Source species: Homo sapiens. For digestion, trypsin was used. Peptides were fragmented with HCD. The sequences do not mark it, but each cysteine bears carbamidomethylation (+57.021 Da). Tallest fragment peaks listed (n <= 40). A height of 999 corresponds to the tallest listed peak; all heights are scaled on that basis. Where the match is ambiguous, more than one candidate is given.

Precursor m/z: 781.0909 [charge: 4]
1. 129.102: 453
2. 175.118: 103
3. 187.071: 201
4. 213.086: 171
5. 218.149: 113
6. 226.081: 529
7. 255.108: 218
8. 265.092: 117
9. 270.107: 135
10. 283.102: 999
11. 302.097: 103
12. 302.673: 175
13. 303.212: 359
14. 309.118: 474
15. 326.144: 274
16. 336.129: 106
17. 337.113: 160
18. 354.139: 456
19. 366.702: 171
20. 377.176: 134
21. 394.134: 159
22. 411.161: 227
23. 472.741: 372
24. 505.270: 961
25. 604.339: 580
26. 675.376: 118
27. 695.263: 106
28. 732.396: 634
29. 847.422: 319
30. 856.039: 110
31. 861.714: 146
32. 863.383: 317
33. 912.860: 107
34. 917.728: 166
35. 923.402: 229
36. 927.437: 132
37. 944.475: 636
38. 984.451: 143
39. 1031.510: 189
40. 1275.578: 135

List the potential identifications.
{"[Gln->pyro-Glu]-QNGAGEDNQQENKPSHEDESPDGAVSDRK": "99%"}

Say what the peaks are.
283.102 b_3; 505.270 y_4; 944.475 y_9; 732.396 y_7; 604.339 y_5; 226.081 b_2; 354.139 b_4; 129.102 y_1-H2O; 472.741 y_9 2+; 303.212 y_2; 847.422 y_8; 863.383 y_16 2+; 326.144 a_4; 923.402 y_25 3+; 411.161 b_5; 255.108 a_3; 187.071 int. GE; 1031.510 y_10; 302.673 y_5 2+; 213.086 int. PD; 366.702 y_7 2+; 337.113 b_4-NH3; 394.134 b_5-NH3; 984.451 y_18 2+; 270.107 int. PDG; 1275.578 y_12; 927.437 y_17 2+; 675.376 y_6; 265.092 b_3-H2O; 336.129 b_4-H2O; 695.263 int. PSHEDE; 302.097 int. GED

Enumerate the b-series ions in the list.
b2, b3, b4 and b5.

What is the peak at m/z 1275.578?
m/z 1275.578 corresponds to y_12, i.e. the last 12 residues (DESPDGAVSDRK), charge 1+.

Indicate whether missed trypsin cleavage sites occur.
1, namely after R28.

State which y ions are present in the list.
y2, y4, y5, y6, y7, y8, y9, y10, y12, y16, y17, y18 and y25.